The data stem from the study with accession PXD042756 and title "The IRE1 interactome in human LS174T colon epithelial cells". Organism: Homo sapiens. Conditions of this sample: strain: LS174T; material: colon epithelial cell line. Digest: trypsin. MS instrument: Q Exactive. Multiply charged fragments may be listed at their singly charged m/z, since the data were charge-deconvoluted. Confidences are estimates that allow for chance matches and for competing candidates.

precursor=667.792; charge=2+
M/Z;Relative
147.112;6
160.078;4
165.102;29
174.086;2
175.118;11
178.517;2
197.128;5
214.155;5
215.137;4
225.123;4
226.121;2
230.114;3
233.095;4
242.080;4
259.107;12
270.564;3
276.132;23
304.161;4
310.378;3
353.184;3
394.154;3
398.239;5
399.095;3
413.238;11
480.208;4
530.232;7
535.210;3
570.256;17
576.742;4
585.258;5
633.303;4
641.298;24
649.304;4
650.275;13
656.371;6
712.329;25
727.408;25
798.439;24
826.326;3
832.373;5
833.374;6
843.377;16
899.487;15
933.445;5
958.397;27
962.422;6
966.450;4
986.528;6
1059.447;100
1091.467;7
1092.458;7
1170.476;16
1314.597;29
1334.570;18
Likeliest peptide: FQTDMAAHEER
Probability correct: 0.99
Formula: C55H83N17O20S
Theoretical neutral mass: 1333.5721 Da
Bond coverage: 8 of 10
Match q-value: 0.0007
Protein: Spectrin alpha chain, non-erythrocytic 1 (SPTAN1, Q13813)
Residues: 194-204
Peptide ends: one end was not made by the enzyme
Order not shown by the fragments: F1-Q2, H8-E9
Ion assignments: y1 175.118 | y2 304.161 | y4 570.256 | y5 641.298 | y6 712.329 | y7 843.377 | y8 958.397 | y9 1059.447 | y9 2+ 530.232 | b2 276.132 | y10-NH3 1170.476 | y10-H2O 2+ 585.258 | b2-NH3 259.107 | precursor 1334.570 | internal QT 230.114